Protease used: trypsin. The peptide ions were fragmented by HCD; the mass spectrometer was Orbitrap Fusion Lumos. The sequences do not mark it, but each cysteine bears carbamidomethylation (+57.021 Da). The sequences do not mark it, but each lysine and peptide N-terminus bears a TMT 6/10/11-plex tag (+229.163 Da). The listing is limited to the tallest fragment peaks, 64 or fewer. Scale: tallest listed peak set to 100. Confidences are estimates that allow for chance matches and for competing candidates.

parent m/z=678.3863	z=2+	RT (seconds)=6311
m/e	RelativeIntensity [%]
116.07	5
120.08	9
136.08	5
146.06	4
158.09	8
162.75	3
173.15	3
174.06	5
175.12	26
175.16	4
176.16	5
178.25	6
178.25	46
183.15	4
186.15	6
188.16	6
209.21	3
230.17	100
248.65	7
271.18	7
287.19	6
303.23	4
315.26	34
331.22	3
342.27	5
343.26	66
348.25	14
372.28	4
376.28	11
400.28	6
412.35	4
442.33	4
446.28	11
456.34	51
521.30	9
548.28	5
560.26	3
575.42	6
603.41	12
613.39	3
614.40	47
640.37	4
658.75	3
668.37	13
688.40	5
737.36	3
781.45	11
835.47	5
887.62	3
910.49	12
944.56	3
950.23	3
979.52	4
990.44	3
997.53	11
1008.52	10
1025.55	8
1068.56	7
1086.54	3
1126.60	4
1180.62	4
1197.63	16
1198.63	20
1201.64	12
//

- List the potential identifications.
  TW[Trp->Kynurenin]FLESALR
Match probability: 90%

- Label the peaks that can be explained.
    230.17 tag ion
  175.12 y1
  668.37 b3
  910.49 b5
  997.53 b6
  446.28 y4
  781.45 b4
  1008.52 y8-NH3
  521.30 b2
  120.08 F immonium
  1025.55 y8
  158.09 y1-NH3
  271.18 y2-NH3
  1068.56 b7
  835.47 y7
  688.40 y6
  979.52 b6-H2O
  303.23 a1
  640.37 a3
  331.22 b1